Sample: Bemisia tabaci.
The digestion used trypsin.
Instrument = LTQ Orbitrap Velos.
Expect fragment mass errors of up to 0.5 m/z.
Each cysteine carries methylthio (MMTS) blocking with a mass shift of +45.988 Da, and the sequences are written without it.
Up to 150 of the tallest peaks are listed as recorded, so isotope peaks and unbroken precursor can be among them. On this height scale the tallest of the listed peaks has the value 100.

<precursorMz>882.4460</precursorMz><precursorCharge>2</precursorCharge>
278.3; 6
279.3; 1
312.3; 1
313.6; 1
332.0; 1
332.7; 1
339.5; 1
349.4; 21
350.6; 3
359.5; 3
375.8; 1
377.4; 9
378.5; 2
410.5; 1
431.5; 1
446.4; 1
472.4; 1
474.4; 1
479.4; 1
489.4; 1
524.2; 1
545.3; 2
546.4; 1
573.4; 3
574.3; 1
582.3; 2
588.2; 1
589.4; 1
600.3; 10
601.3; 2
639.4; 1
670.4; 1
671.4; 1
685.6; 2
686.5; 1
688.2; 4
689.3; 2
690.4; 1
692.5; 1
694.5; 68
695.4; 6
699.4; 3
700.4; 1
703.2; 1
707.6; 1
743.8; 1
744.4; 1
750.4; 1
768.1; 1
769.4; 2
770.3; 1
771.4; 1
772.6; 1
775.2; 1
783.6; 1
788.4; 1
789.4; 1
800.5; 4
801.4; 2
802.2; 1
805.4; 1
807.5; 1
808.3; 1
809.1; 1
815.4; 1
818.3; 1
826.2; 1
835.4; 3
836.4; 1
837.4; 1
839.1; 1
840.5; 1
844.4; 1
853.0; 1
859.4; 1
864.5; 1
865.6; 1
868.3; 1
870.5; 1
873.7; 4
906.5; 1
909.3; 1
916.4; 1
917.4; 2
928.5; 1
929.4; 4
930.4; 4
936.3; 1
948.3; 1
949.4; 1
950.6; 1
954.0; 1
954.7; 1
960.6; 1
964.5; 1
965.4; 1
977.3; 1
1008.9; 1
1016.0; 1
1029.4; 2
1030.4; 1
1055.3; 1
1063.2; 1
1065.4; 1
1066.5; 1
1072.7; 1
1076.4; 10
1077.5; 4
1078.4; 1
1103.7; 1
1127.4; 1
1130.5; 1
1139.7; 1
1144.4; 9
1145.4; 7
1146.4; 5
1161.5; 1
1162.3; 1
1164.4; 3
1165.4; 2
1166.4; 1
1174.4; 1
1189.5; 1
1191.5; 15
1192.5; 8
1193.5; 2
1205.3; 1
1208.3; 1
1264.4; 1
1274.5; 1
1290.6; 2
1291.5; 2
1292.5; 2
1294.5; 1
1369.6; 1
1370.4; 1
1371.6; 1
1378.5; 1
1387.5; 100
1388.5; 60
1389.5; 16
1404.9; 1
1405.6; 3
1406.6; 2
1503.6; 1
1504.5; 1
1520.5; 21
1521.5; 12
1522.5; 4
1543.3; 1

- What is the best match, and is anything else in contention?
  {"YGGVPVDFETVQIDPK": 0.99}

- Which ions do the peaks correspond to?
  y12 1387.5; y12++ 694.5; y12 isotope 1388.5; b14 1520.5; y10 1191.5; b14 isotope 1521.5; y5 600.3; y9 1076.4; b4 377.4; y10 isotope 1192.5; b3 278.3; y9 isotope 1077.5; y8 929.4; y7 800.5; b7 688.2; b8 835.4; b13 1405.6; y6 699.4; b11 1164.4; b6 573.4; b11 isotope 1165.4; b13 isotope 1406.6; b12 1292.5; a6 545.3; y7 isotope 801.4; b7 isotope 689.3; y5 isotope 601.3; b4 isotope 378.5; b8 isotope 836.4; b6 isotope 574.3; y6 isotope 700.4

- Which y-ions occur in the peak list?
  y5, y6, y7, y8, y9, y10 and y12.

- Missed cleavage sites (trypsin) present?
  The peptide contains none.

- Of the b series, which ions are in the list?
  b3, b4, b6, b7, b8, b11, b12, b13 and b14.

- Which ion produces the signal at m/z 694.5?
  What appears at m/z 694.5 is y12++, namely the last 12 residues (PVDFETVQIDPK), charge 2+.